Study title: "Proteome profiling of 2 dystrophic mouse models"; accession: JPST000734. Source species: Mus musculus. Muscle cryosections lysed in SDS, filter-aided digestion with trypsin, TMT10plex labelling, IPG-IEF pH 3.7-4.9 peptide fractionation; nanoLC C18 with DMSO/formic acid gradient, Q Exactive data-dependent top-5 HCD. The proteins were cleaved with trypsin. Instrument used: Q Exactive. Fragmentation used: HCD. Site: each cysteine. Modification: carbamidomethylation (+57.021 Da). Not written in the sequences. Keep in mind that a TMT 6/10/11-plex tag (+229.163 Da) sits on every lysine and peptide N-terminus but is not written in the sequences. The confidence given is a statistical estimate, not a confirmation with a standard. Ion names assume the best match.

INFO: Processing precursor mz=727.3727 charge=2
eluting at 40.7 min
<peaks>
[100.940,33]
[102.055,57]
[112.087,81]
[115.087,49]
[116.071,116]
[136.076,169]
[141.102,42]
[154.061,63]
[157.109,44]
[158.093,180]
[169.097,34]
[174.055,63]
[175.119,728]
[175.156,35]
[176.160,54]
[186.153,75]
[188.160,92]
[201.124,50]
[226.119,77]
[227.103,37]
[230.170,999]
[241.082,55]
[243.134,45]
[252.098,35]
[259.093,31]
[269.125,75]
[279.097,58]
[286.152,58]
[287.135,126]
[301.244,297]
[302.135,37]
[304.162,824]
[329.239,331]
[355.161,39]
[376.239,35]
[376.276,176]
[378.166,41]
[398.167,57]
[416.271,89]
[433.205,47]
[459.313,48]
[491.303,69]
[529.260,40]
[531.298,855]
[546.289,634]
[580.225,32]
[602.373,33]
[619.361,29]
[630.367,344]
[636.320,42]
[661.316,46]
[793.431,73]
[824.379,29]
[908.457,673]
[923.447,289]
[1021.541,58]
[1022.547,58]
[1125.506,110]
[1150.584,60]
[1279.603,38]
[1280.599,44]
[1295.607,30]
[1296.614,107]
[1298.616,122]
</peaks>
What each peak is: imm. E (102.06), imm. R-NH3 (112.09), imm. Y (136.08), y1-H2O (157.11), y1-NH3 (158.09), y1 (175.12), whole tag (230.17), internal EE-H2O (241.08), internal IE (243.13), internal EE (259.09), internal YD (279.10), y2-H2O (286.15), y2-NH3 (287.14), a1 (301.24), internal SDV (302.14), y2 (304.16), b1 (329.24), internal DVY (378.17), b2 (416.27), y3 (433.21), y4-NH3 (529.26), b3 (531.30), y4 (546.29), a4 (602.37), b4 (630.37), y5 (661.32), b5 (793.43), y6 (824.38), b6 (908.46), y7 (923.45), b7 (1021.54), b7 M+1 (1022.55), y9 (1125.51), b8 (1150.58)
Interpretation: VSDVYDIEER [99%]
Calculated mass: 1452.7299 Da | Share of listed intensity explained: 81% | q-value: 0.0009 | Protein match: Myosin light chain kinase, smooth muscle (Mylk, Q6PDN3) | Taxon: Mus musculus | Observed mass: 1452.731 Da | Order not shown by the fragments: none